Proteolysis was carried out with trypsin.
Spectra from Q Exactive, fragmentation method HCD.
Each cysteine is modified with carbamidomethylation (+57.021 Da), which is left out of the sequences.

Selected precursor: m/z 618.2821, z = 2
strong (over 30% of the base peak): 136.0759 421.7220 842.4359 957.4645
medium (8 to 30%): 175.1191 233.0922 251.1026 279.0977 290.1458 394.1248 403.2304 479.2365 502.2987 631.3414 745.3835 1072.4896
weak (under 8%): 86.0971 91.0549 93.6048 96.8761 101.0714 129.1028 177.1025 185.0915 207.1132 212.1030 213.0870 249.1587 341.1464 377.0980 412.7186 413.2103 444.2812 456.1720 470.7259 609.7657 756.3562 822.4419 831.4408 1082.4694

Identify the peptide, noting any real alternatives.
YDDPNEVLDR, probability 0.99

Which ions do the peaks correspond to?
86.0971 = imm L/I, 136.0759 = imm Y, 175.1191 = y(1), 185.0915 = int. DP-CO, 212.1030 = int. PN, 213.0870 = int. DP, 251.1026 = a(2), 279.0977 = b(2), 290.1458 = y(2), 341.1464 = int. PNE, 394.1248 = b(3), 403.2304 = y(3), 412.7186 = y(7)-H2O++, 413.2103 = y(7)-NH3++, 421.7220 = y(7)++, 456.1720 = int. DPNE, 470.7259 = y(8)-NH3++, 479.2365 = y(8)++, 502.2987 = y(4), 609.7657 = precursor-NH3++, 631.3414 = y(5), 745.3835 = y(6), 842.4359 = y(7), 957.4645 = y(8), 1072.4896 = y(9)

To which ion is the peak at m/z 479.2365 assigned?
m/z: 479.2365 | Ion: y(8)++ | Description: the last 8 residues (DPNEVLDR), charge 2+

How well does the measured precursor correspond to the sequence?
That is an error of +2.5 ppm, since the calculated m/z is 618.2806.